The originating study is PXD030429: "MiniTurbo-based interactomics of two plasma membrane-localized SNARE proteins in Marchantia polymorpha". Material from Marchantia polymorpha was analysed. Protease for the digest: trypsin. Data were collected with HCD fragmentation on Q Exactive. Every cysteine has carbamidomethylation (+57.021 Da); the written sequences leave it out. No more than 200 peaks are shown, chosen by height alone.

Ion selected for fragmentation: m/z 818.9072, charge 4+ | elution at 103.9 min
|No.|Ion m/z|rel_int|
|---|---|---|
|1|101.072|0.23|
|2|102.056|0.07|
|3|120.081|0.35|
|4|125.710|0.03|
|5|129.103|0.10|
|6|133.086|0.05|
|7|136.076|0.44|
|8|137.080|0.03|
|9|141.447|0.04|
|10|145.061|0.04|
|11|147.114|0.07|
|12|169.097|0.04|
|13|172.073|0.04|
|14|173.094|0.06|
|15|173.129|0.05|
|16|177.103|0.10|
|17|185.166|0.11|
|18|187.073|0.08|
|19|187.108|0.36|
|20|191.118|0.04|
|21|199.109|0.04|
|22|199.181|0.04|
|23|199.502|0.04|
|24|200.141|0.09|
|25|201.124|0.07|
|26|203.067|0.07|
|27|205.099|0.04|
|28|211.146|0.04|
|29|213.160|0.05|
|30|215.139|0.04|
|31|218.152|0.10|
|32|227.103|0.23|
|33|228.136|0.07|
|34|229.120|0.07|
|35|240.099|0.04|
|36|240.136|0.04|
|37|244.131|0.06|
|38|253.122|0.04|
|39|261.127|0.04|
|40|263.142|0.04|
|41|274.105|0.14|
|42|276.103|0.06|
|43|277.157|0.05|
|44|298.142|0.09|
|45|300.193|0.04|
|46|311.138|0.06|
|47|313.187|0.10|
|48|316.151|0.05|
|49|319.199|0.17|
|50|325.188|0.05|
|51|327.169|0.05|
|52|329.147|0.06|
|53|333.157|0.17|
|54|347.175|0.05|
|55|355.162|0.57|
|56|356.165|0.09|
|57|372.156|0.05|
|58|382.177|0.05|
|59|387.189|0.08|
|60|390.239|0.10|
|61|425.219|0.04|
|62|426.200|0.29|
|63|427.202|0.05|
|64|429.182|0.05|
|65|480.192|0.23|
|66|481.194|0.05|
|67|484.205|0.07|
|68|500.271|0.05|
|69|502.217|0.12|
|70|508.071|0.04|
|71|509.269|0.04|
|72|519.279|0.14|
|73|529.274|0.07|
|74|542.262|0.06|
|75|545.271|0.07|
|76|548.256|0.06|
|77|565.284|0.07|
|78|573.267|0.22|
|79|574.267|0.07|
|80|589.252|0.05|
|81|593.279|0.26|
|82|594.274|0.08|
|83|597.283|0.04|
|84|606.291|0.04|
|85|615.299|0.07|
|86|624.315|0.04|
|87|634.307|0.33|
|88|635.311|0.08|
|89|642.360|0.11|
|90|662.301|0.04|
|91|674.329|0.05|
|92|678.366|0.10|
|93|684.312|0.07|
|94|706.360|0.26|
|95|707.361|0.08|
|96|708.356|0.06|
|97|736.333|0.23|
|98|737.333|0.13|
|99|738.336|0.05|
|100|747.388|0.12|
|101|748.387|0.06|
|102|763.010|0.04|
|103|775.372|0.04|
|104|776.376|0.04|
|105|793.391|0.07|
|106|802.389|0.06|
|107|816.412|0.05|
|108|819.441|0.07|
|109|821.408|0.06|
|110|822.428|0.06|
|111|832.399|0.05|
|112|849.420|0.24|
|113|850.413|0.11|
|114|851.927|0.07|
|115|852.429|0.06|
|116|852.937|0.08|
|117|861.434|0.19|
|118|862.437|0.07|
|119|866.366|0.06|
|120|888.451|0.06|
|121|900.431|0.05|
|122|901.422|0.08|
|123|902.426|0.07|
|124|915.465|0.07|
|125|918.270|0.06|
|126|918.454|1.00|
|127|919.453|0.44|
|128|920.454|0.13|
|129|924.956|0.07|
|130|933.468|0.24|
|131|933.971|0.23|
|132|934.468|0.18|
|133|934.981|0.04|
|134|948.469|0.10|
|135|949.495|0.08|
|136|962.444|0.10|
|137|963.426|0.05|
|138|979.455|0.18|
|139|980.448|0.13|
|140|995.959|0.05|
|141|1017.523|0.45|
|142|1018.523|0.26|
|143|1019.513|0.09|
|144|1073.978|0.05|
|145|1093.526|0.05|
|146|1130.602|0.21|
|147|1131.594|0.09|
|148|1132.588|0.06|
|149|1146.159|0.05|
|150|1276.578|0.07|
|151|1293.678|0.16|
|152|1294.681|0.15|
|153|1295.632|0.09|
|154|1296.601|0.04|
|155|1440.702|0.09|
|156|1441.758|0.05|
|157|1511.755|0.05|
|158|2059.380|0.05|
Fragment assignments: 147.114: y1 | 218.152: y2 | 319.199: y3 | 390.239: y4 | 519.279: y5 | 634.307: y6 | 747.388: y7 | 861.434: y8 | 918.454: y9 | 1017.523: y10 | 509.269: y10^2+ | 1130.602: y11 | 1293.678: y12 | 933.468: y17^2+ | 205.099: b2 | 333.157: b3 | 480.192: b4 | 593.279: b5 | 706.360: b6 | 793.391: b7 | 850.413: b8 | 979.455: b9 | 129.103: y1-18 | 200.141: y2-18 | 201.124: y2-17 | 187.108: y4-17^2+ | 900.431: y9-18 | 901.422: y9-17 | 924.956: y17-17^2+ | 529.274: b5-64 | 642.360: b6-64 | 775.372: b7-18 | 832.399: b8-18 | 915.465: b9-64 | 962.444: b9-17 | 1276.578: b12-18 | 177.103: a2 | 565.284: a5 | 678.366: a6 | 145.061: SG internal | 172.073: GN internal | 173.094: AT internal | 185.166: LV-28 internal | 187.073: GE internal | 199.109: PE-28 internal | 203.067: DS internal | 211.146: LP internal | 213.160: LV internal | 227.103: PE internal | 228.136: NI internal | 229.120: LD internal | 244.131: ATA internal | 261.127: M(ox)I internal | 274.105: SGE internal | 276.103: QM(ox) internal | 277.157: YL internal | 298.142: LDS-18 internal | 311.138: FY internal | 316.151: LDS internal | 329.147: EQA internal | 347.175: QAF internal | 355.162: PEQ internal | 382.177: AFY internal | 387.189: LSGE internal | 426.200: PEQA internal | 573.267: PEQAF internal | 736.333: PEQAFY internal | 101.072: imm(Q) | 102.056: imm(E) | 120.081: imm(F) | 136.076: imm(Y) | 137.080: imm(Y) 13C | 356.165: PEQ internal 13C | 427.202: PEQA internal 13C | 481.194: b4 13C | 574.267: PEQAF internal 13C | 635.311: y6 13C | 707.361: b6 13C | 737.333: PEQAFY internal 13C | 738.336: PEQAFY internal 13C2 | 748.387: y7 13C | 776.376: b7-18 13C | 862.437: y8 13C | 902.426: y9-17 13C | 919.453: y9 13C | 920.454: y9 13C2 | 933.971: y17^2+ 13C | 934.468: y17^2+ 13C2 | 1018.523: y10 13C | 1294.681: y12 13C
Peptide call: GFQM(ox)ILSGELDSLPEQAFYLVGNIDEATAK
Posterior probability: 99%
Modifications: oxidation on M4
Theoretical neutral mass: 3271.5959 Da
Share of listed intensity explained: 76%
Bonds covered: 21 of 29
Taxon: Marchantia polymorpha
Measured neutral mass: 3271.600 Da